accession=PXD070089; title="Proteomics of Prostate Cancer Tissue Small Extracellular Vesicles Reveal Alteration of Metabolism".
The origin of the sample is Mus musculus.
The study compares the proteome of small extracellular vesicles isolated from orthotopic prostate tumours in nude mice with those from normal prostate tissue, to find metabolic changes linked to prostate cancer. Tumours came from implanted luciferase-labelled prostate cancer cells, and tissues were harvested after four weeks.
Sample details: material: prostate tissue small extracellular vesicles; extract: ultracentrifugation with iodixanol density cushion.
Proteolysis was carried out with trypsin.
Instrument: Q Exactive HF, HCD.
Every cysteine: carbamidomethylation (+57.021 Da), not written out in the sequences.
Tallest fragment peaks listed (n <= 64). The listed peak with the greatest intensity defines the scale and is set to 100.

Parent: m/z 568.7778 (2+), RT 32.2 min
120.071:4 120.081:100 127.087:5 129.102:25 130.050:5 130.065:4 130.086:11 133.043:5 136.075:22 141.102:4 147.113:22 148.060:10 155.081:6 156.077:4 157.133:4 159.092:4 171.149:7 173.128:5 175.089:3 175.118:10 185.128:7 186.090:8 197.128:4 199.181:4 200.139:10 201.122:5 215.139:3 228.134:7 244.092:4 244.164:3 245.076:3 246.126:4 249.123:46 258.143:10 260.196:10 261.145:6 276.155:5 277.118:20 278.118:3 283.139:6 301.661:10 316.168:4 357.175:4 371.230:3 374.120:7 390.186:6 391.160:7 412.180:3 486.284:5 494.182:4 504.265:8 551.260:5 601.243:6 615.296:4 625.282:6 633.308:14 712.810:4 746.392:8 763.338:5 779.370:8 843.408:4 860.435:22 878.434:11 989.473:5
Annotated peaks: 120.081 -> imm F | 129.102 -> y1-H2O | 130.086 -> y1-NH3 | 147.113 -> y1 | 200.139 -> int. NI-CO | 228.134 -> int. NI | 244.092 -> int. EN | 245.076 -> int. ED | 249.123 -> a2 | 260.196 -> y2 | 277.118 -> b2 | 357.175 -> int. ENI | 371.230 -> y3-H2O | 374.120 -> int. EDE | 391.160 -> b3 | 504.265 -> y4 | 615.296 -> y5-H2O | 633.308 -> y5 | 746.392 -> y6 | 843.408 -> y7-NH3 | 860.435 -> y7 | 989.473 -> y8
Possible peptides: {"FENIEDEIK": "very high, 99%"}
Chemical formula: C50H77N11O19
Precursor mass error: +1.2 ppm
Share of listed intensity explained: 58%
Bonds covered: 7 of 8
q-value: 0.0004
Source protein: Calsequestrin-1 (Casq1, O09165)
Position in protein: 173-181
Specificity: one end was not made by the enzyme